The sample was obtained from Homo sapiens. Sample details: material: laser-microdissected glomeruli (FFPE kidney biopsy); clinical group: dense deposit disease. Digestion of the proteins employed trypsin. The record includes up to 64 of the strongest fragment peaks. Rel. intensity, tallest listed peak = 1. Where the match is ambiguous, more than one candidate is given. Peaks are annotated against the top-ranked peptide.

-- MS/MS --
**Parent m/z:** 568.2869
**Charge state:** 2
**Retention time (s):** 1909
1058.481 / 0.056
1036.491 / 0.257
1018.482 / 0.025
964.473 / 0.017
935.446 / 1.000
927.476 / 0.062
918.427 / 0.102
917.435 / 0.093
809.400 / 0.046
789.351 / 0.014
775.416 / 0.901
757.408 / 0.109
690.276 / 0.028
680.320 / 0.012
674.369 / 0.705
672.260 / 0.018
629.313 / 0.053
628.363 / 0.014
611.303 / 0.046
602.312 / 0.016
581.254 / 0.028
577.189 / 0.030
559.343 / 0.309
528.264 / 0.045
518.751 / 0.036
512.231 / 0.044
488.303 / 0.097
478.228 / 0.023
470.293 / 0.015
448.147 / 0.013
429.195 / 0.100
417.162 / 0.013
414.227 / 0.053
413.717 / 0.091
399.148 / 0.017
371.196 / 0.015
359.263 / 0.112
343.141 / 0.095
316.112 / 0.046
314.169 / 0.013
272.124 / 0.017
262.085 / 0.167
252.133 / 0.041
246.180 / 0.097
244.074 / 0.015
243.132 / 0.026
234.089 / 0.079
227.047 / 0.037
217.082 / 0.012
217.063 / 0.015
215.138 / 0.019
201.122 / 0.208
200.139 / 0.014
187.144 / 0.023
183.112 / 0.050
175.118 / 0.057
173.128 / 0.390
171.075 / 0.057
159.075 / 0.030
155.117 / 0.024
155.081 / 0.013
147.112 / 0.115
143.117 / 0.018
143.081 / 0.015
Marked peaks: 147.112 (y(1)), 246.180 (y(2)), 359.263 (y(3)), 488.303 (y(4)), 559.343 (y(5)), 674.369 (y(6)), 775.416 (y(7)), 935.446 (y(8)), 1036.491 (y(9)), 518.751 (y(9)^2), 201.122 (b(2)), 470.293 (y(4)-18), 757.408 (y(7)-18), 917.435 (y(8)-18), 918.427 (y(8)-17), 1018.482 (y(9)-18), 183.112 (b(2)-18), 343.141 (b(3)-18), 173.128 (a(2)), 215.138 (int. EL-28), 217.082 (int. TN[Deamidated]), 234.089 (int. TC[Carbamidomethyl]-28), 243.132 (int. EL), 244.074 (int. TC[Carbamidomethyl]-18), 262.085 (int. TC[Carbamidomethyl]), 314.169 (int. AEL), 316.112 (int. N[Deamidated]AE), 417.162 (int. TN[Deamidated]AE), 429.195 (int. N[Deamidated]AEL), 448.147 (int. C[Carbamidomethyl]TN[Deamidated]A)
Proposed sequence: VTC[Carbamidomethyl]TN[Deamidated]AELVK, probability 99%
Chemical formula: C47H82N12O18S | Backbone bonds with an ion: 9 of 9 | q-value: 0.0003 | From protein: Complement C5 (C5, P01031) | Residues: 1604-1613 | Neutral mass: 1134.559 Da